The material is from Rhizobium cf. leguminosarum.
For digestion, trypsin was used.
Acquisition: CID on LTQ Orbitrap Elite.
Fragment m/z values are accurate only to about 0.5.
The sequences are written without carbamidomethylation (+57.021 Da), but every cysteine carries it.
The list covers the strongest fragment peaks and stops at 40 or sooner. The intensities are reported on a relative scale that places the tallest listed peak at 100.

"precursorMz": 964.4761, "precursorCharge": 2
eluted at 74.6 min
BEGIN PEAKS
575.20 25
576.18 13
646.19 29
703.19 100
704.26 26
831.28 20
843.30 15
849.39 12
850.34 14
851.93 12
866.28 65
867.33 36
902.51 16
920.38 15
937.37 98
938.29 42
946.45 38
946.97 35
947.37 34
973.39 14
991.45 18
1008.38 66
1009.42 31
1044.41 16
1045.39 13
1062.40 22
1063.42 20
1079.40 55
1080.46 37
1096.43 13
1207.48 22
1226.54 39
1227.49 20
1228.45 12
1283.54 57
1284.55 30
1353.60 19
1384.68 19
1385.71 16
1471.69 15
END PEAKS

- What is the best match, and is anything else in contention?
  LLTESTGFAAAYGAGDLDR, very strong

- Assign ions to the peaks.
  575.20  y5
576.18  y5 M+1
646.19  y6
703.19  y7
704.26  y7 M+1
831.28  b8-H2O
849.39  b8
866.28  y8
867.33  y8 M+1
920.38  b9
937.37  y9
938.29  y9 M+1
973.39  b10-H2O
991.45  b10
1008.38  y10
1009.42  y10 M+1
1044.41  b11-H2O
1045.39  b11-H2O M+1
1062.40  b11 or y11-NH3
1079.40  y11
1080.46  y11 M+1
1207.48  b12-H2O
1226.54  y12
1227.49  y12 M+1
1283.54  y13
1284.55  y13 M+1
1353.60  b14
1384.68  y14
1385.71  y14 M+1
1471.69  y15